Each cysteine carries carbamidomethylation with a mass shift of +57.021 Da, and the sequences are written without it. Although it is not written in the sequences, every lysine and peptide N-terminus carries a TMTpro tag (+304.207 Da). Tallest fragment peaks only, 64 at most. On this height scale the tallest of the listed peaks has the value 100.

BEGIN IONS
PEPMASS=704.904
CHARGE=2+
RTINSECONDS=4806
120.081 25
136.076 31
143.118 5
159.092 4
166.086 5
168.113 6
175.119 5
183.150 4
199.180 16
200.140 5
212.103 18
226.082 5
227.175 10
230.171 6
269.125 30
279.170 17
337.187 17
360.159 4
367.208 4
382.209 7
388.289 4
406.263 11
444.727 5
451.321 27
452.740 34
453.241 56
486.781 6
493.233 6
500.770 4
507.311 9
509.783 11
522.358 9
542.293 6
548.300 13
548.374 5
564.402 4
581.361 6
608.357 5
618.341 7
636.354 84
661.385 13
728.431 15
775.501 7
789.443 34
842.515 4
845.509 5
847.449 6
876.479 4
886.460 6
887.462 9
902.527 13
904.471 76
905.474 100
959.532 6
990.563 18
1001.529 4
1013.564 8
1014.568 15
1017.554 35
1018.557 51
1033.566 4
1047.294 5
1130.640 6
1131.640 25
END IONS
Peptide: TTEPNGLLLF
Confidence: uncertain, 50%
Alternatives: TTEPNGLILF - uncertain, 50%
Leucine and isoleucine cannot be told apart here.
Ions assigned, taking the likeliest candidate:
166.086	y1
279.170	y2
406.263	b1
507.311	b2
636.354	b3
847.449	b5
904.471	b6
1017.554	b7
1130.640	b8
618.341	b3-18
886.460	b6-18
608.357	a3
876.479	a6
269.125	int(PNG)
382.209	int(PNGL)
120.081	F immonium

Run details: Species of origin: Mus musculus. Experimental condition: extract: streptavidin-enriched biotinylated proteins; fraction: fraction 6. The proteins underwent trypsin digestion. Fragmentation | HCD.